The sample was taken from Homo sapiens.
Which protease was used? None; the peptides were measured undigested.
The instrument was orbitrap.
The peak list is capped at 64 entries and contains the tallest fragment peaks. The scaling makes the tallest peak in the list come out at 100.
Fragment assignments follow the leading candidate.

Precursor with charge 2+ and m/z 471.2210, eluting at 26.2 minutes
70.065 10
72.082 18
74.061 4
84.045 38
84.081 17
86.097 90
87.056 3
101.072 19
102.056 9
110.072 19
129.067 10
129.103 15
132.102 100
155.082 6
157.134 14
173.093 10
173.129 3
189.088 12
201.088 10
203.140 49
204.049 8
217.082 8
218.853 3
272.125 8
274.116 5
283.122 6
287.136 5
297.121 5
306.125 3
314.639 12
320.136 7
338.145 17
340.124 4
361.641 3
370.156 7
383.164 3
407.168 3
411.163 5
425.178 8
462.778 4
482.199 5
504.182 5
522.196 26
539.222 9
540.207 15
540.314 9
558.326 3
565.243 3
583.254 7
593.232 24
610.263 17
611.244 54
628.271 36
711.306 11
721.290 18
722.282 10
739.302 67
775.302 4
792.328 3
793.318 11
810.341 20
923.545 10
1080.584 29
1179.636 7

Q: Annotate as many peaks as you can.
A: y1 (132.102), y2 (203.140), b2 (201.088), b3 (338.145), b4 (425.178), b5 (540.207), b6 (611.244), b6^2+ (306.125), b7 (739.302), b7^2+ (370.156), b8 (810.341), b3-H2O (320.136), b4-H2O (407.168), b5-H2O (522.196), b6-H2O (593.232), b6-H2O^2+ (297.121), b7-H2O (721.290), b7-NH3 (722.282), b7-NH3^2+ (361.641), b8-H2O (792.328), b8-NH3 (793.318), a1 (102.056), a2 (173.093), a7 (711.306), int HSD (340.124), int AHSD (411.163), immonium E-H2O (84.045), immonium L/I (86.097), immonium Q (101.072), immonium H (110.072)

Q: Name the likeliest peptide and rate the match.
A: EAHSDAQAL
Probability: 0.99

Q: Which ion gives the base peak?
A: m/z 132.102 is labelled y1, which refers to the last residue (L), charge 1+.

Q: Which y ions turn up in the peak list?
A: y1 and y2.

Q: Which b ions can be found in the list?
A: b2, b3, b4, b5, b6, b7 and b8.

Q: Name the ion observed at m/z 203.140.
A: m/z 203.140 is y2: the last 2 residues (AL), charge 1+.